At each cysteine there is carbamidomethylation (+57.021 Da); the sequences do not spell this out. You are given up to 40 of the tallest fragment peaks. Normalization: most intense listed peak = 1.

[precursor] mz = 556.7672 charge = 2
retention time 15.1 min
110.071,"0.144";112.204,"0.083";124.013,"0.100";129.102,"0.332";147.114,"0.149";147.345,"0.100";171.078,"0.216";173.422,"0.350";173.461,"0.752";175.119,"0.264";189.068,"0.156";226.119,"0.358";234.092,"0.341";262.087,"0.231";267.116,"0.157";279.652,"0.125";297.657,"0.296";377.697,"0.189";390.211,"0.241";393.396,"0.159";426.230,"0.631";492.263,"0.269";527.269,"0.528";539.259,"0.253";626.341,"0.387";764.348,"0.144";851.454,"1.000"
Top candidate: CTPQVHGASR (confidence 0.99)
Mods: only the fixed ones
Precursor mass error: +0.5 ppm
Share of listed intensity explained: 54%
Species: Fusobacterium nucleatum
Observed mass: 1111.520 Da
Fragment assignments:
110.071,"0.144" [imm(H)];112.204,"0.083" [?];124.013,"0.100" [?];129.102,"0.332" [?];147.114,"0.149" [?];147.345,"0.100" [?];171.078,"0.216" [?];173.422,"0.350" [?];173.461,"0.752" [?];175.119,"0.264" [y1];189.068,"0.156" [?];226.119,"0.358" [internal-PQ];234.092,"0.341" [a2];262.087,"0.231" [b2];267.116,"0.157" [?];279.652,"0.125" [?];297.657,"0.296" [?];377.697,"0.189" [y7(2+)];390.211,"0.241" [y4];393.396,"0.159" [?];426.230,"0.631" [y8(2+)];492.263,"0.269" [?];527.269,"0.528" [y5];539.259,"0.253" [?];626.341,"0.387" [y6];764.348,"0.144" [?];851.454,"1.000" [y8]

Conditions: The sample is from Fusobacterium nucleatum subsp. nucleatum ATCC 23726. The sample: strain: ATCC 23726. Digested with trypsin. Precursors were fragmented using HCD; instrument: Orbitrap Fusion.